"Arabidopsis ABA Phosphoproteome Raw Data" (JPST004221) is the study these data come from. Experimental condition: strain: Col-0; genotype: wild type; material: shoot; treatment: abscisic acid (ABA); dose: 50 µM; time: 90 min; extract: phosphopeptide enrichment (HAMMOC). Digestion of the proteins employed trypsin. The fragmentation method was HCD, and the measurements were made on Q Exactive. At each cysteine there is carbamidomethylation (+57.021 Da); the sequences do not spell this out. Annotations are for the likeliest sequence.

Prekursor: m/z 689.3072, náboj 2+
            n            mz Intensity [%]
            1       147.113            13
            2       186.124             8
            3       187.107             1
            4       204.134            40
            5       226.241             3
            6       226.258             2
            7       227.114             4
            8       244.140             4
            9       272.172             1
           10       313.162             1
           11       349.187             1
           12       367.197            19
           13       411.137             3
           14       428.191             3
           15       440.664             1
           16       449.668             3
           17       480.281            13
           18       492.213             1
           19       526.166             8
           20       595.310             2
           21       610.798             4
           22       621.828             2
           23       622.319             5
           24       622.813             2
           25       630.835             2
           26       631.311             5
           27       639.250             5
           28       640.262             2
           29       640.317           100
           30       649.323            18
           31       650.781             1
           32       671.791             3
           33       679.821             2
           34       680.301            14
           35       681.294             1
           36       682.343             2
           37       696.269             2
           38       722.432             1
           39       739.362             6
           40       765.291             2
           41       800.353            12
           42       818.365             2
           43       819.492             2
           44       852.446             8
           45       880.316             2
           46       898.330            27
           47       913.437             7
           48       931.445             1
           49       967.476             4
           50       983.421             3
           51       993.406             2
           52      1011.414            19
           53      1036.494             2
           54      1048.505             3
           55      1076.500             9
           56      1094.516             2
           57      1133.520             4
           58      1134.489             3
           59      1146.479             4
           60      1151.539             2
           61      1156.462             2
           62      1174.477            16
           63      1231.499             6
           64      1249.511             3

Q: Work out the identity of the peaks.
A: 147.113 [y1], 204.134 [y2], 367.197 [y3], 480.281 [y4], 595.310 [y5], 682.343 [y6], 739.362 [y7], 852.446 [y8], 967.476 [y9], 244.140 [b2], 411.137 [b3], 526.166 [b4], 639.250 [b5], 696.269 [b6], 898.330 [b8], 449.668 [b8^2], 1011.414 [b9], 1174.477 [b10], 1231.499 [b11], 186.124 [y2-H2O], 187.107 [y2-NH3], 349.187 [y3-H2O], 1036.494 [y10-H3PO4], 227.114 [b2-NH3], 313.162 [b3-H3PO4], 428.191 [b4-H3PO4], 765.291 [b7-H2O], 800.353 [b8-H3PO4], 880.316 [b8-H2O], 440.664 [b8-H2O^2], 913.437 [b9-H3PO4], 993.406 [b9-H2O], 1076.500 [b10-H3PO4], 1156.462 [b10-H2O], 1133.520 [b11-H3PO4], 983.421 [a9], 1146.479 [a10], 640.317 [prec-H3PO4^2], 680.301 [prec-H2O^2]

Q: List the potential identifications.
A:
* SRS[Phospho]DLGSDLYGK | high

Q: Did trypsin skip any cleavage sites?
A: Missed after R2; count 1.

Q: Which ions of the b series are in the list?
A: b2, b3, b4, b5, b6, b8, b9, b10 and b11.

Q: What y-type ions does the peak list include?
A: y1, y2, y3, y4, y5, y6, y7, y8 and y9.